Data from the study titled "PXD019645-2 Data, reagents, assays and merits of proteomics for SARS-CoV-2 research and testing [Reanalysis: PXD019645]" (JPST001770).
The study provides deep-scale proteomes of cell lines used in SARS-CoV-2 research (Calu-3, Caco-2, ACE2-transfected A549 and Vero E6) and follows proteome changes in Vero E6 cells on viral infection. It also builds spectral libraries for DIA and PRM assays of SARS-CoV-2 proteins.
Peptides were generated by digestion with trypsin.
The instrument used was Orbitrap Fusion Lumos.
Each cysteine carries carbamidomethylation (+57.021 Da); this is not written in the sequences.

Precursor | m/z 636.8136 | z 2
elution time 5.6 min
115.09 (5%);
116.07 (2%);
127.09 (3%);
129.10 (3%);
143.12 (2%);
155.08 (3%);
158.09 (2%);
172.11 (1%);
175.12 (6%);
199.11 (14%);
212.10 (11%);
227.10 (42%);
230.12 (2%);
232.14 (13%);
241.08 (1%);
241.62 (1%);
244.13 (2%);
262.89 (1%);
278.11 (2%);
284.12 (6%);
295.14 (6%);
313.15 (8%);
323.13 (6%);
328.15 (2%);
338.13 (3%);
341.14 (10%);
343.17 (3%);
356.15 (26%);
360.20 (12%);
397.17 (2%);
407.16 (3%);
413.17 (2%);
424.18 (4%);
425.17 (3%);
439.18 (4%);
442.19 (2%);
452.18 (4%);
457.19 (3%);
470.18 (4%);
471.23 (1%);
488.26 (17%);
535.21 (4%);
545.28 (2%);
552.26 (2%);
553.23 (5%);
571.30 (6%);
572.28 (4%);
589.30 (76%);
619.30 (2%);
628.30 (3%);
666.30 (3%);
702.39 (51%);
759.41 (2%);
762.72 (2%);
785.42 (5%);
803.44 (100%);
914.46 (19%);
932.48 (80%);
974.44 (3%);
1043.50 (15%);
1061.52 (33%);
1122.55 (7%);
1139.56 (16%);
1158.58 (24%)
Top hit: GGPEETITQQGR
Certainty: confident, 99%
Alternative assignments: none in contention
PTMs: none; Monoisotopic mass: 1271.6106 Da; Backbone bonds with an ion: 10 of 11; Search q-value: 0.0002
Peaks accounted for:
mz,ion
127.09,int(GP-CO)
155.08,int(GP)
158.09,y1-NH3
175.12,y1
199.11,int(PE-CO)
212.10,b3
227.10,int(PE)
230.12,int(TQ)
232.14,y2
284.12,int(GPE)
313.15,a4
323.13,b4-H2O
338.13,int(PEE-H2O)
341.14,b4
343.17,y3-NH3
356.15,int(PEE)
360.20,y3
413.17,int(GPEE)
442.19,a5
452.18,b5-H2O
457.19,int(PEET)
470.18,b5
471.23,y4-NH3
488.26,y4
553.23,b6-H2O
572.28,y5-NH3
589.30,y5
628.30,parent-NH3 2+
666.30,b7-H2O
702.39,y6
803.44,y7
914.46,y8-H2O
932.48,y8
1043.50,y9-H2O
1061.52,y9
1158.58,y10